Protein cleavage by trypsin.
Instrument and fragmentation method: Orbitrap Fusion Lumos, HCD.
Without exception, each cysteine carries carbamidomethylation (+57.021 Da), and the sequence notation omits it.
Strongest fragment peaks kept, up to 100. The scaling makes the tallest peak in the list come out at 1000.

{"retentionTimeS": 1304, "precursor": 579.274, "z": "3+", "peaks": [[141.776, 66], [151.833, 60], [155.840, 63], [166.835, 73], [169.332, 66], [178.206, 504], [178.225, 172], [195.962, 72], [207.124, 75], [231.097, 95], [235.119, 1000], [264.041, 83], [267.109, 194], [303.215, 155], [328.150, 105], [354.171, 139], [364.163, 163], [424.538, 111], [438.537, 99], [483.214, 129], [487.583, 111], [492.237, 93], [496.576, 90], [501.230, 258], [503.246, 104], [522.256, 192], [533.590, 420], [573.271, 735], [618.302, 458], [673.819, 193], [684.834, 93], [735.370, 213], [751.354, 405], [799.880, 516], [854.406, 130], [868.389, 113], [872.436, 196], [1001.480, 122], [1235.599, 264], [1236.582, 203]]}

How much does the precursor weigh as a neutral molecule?
That works out to 1734.800 Da: (m/z − 1.00728) × 3.

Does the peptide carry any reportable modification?
None to report.

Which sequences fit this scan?
HPHEPHEHGRPPPPD - confident, 99%

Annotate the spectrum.
231.10 is y2 +PD | 328.15 is y3 +P | 522.26 is y5 +PP | 735.37 is y7 +GR | 872.44 is y8 +H | 1001.48 is y9 +E | 1235.60 is y11 +PH | 618.30 is y11++ | 751.35 is y13++ +HE | 799.88 is y14++ +P | 533.59 is y14+++ | 235.12 is b2 +HP | 501.23 is b4 +HE | 492.24 is y9-H2O++ | 673.82 is y12-H2O++ | 354.17 is b3-H2O | 483.21 is b4-H2O | 207.12 is a2 | 573.27 is precursor-H2O+++ | 267.11 is internal HE | 364.16 is internal PHE